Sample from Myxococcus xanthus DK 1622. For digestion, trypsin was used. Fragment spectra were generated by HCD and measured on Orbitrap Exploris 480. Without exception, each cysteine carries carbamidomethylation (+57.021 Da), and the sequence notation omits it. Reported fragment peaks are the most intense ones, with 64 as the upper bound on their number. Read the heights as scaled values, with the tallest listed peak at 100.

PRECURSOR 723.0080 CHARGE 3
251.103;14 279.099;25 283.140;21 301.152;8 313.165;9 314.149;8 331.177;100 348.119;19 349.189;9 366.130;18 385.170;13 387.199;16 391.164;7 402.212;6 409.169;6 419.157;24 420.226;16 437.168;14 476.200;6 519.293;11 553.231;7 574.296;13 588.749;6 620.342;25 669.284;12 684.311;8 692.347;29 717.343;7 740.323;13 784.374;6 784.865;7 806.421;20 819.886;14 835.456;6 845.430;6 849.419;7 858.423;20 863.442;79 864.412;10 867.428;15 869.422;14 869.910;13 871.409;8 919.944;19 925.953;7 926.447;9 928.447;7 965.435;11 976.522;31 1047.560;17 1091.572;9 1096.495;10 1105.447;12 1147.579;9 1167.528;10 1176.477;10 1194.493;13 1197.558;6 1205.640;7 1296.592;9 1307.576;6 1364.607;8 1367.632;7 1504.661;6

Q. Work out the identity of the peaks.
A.
387.199  y3
684.311  y13++
692.347  y6
717.343  p-NH3+++
784.374  y15++
819.886  y16++
864.412  y8
869.422  y17++
919.944  y18++
965.435  y9
1096.495  y10
1167.528  y11
1296.592  y12
1367.632  y13

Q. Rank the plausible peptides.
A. GDGVTVASLAEAMTGDPAHPDR
Probability: 99%

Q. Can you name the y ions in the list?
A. y3, y6, y8, y9, y10, y11, y12, y13, y15, y16, y17 and y18.

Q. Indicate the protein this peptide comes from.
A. Long-chain-fatty-acid CoA ligase (MXAN_1528, Q1DC43), residues 684 to 705.

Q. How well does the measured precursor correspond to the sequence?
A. The mass error is +0.5 ppm, as the calculated m/z is 723.0077.

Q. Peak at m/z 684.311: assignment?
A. m/z 684.311 is assigned as y13++, that is, the last 13 residues (AEAMTGDPAHPDR), charge 2+.